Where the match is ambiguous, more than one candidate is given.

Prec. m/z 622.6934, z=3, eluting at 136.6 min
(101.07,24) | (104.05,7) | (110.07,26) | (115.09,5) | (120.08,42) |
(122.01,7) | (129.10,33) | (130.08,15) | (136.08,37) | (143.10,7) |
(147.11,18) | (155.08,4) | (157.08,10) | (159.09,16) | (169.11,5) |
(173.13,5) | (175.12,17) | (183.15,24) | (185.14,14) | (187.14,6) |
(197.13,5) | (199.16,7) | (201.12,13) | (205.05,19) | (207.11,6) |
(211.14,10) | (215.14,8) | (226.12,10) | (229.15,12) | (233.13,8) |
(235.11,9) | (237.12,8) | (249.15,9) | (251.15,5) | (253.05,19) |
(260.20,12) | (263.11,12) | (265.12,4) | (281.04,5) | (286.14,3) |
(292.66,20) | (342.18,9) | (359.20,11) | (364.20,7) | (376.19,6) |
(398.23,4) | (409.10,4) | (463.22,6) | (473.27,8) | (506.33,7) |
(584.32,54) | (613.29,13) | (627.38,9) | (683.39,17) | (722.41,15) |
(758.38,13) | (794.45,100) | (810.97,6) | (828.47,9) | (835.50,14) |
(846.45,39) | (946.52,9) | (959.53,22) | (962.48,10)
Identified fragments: 175.12 y_1 +R, 359.20 y_3 +PS, 584.32 y_5 +PQ, 292.66 y_5++, 794.45 y_7 +PL, 683.39 b_6, 846.45 b_7 +Y, 959.53 b_8 +L, 342.18 y_3-NH3, 211.14 internal IP, 226.12 internal PQ, 251.15 internal LH, 101.07 imm(Q), 110.07 imm(H), 120.08 imm(F), 136.08 imm(Y)
Rank 1: ILHTFAYLIPLPQPSR
Match confidence: probable
Molecular formula: C90H140N22O21 | Protein: Microsomal glutathione S-transferase 1 (MGST1, A0A8V0YGN2) | Protein positions: 115-130 | Protein's organism: Gallus gallus | Order taken from the database: I1-A6, P10-L11, P12-Q13, P14-S15

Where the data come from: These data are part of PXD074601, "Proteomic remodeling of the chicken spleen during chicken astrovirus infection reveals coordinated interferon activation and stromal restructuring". The sample was obtained from Gallus gallus. Protease: trypsin. Instrument used: Q Exactive.